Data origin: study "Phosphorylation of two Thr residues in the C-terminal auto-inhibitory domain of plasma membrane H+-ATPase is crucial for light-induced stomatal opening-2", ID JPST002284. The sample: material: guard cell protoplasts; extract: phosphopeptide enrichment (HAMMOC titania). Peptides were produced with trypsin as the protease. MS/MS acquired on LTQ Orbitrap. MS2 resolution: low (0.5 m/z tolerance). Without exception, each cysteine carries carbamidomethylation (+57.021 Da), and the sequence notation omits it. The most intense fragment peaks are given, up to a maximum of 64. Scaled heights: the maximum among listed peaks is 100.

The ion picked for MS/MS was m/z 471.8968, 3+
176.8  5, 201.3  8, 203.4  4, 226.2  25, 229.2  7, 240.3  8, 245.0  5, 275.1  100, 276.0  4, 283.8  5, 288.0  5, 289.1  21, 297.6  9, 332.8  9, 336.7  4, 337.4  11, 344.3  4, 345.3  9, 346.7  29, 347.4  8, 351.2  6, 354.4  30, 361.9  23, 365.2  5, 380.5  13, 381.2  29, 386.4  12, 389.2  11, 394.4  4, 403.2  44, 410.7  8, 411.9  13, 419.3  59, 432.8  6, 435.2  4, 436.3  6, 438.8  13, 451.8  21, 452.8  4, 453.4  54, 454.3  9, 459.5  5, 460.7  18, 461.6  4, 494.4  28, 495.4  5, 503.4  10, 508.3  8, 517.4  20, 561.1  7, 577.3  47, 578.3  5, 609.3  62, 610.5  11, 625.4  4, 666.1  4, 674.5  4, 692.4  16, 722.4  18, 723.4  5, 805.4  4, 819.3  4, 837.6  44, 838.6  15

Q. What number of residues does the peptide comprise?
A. A total of 12 residues.

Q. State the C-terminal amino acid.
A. Lysine, written K.

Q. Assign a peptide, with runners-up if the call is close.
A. GRS[Phospho]PVDLDISFK - firm, 99%

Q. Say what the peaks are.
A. 289.1 b5^2+, 346.7 b6^2+, 354.4 b7-H3PO4^2+, 361.9 y6^2+, 381.2 y3 or b3, 403.2 b7^2+, 411.9 b8-H3PO4^2+, 419.3 y7^2+, 451.8 b8-H2O^2+, 453.4 y11^3+, 460.7 b8^2+, 494.4 y4, 495.4 y4 13C, 508.3 b9-H2O^2+ or y9-H2O^2+, 517.4 y9^2+ or b9^2+, 561.1 b10^2+, 577.3 b5, 578.3 b5 13C, 609.3 y5, 610.5 y5 13C, 692.4 b6, 722.4 y6, 723.4 y6 13C, 805.4 b7, 837.6 y7, 838.6 y7 13C

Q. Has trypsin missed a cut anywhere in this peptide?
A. The sequence shows 1: after R2.

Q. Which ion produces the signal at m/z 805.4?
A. Ion b7 is the peak at m/z 805.4: the first 7 residues (GRSPVDL), charge 1+.

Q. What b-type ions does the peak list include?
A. b5, b6, b7, b8 and b10.